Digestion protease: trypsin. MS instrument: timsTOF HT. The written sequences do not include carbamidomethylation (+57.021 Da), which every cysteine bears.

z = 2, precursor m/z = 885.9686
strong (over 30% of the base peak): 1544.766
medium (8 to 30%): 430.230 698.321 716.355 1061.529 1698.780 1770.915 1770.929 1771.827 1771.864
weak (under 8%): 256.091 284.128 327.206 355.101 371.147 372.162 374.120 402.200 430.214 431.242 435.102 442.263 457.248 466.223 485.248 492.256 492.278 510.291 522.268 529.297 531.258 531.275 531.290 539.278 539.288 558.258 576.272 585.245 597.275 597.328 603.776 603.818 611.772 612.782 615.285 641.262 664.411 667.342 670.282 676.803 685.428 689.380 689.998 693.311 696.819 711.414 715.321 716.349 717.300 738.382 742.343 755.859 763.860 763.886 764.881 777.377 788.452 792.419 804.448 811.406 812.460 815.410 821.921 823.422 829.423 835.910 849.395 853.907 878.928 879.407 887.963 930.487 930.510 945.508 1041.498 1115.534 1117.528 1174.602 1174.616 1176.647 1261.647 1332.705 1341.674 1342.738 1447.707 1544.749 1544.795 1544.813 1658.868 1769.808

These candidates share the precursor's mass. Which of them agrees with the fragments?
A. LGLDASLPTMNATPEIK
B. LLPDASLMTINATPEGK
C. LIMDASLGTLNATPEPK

Result: B, LLPDASLMTINATPEGK. Count of matched b and y ions: 1 for A, 12 for B and 2 for C.

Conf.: 99%
Annotation: 430.23 [y4], 492.28 [b5-H2O], 510.29 [b5], 522.27 [y10-H2O++], 531.28 [y5], 597.33 [b6], 716.36 [y7], 763.89 [y15-H2O++], 829.42 [y16++], 930.49 [y9], 1061.53 [y10], 1174.62 [y11], 1261.65 [y12], 1447.71 [y14], 1544.77 [y15], 1770.93 [precursor]